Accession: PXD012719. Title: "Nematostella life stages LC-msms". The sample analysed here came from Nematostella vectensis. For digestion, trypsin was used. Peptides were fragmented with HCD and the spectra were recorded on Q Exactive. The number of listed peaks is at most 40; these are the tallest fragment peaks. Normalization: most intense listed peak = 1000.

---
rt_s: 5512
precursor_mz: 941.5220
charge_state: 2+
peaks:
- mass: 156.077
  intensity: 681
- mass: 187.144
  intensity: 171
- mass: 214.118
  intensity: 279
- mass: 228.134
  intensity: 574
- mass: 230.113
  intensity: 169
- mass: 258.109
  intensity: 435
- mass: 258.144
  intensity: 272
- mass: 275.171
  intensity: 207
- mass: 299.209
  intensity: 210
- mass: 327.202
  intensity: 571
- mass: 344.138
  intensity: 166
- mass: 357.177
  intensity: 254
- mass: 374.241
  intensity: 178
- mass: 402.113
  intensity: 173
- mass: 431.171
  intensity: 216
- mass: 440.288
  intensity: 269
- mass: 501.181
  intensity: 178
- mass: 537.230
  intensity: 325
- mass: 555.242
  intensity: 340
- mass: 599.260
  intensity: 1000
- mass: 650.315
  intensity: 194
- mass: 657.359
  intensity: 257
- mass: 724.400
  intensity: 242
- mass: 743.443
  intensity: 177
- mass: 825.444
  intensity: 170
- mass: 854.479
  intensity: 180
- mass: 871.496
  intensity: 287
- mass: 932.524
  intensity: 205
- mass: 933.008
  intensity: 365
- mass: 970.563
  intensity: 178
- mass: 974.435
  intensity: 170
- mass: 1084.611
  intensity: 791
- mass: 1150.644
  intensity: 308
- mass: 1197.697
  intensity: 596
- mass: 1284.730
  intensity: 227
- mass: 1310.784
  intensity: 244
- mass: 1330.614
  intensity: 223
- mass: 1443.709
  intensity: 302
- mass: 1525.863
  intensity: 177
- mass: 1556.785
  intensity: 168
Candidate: QEVNTLINVQQQLVQK
Reliability: 99%
Modified residues: none
Chemical formula: C81H140N24O27
Mass error: -1.3 ppm
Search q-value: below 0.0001
Taxon: Nematostella vectensis
Neutral mass: 1881.029 Da
Explained peaks: 214.118 internal VN, 228.134 internal IN, 230.113 a2, 258.109 b2, 258.144 y2-NH3, 275.171 y2, 327.202 internal INV, 357.177 b3, 374.241 y3, 440.288 internal LINV, 555.242 b5-NH3, 743.443 y6, 854.479 y7-NH3, 871.496 y7, 932.524 parent-H2O^2, 933.008 parent-NH3^2, 970.563 y8, 1084.611 y9, 1197.697 y10, 1310.784 y11, 1525.863 y13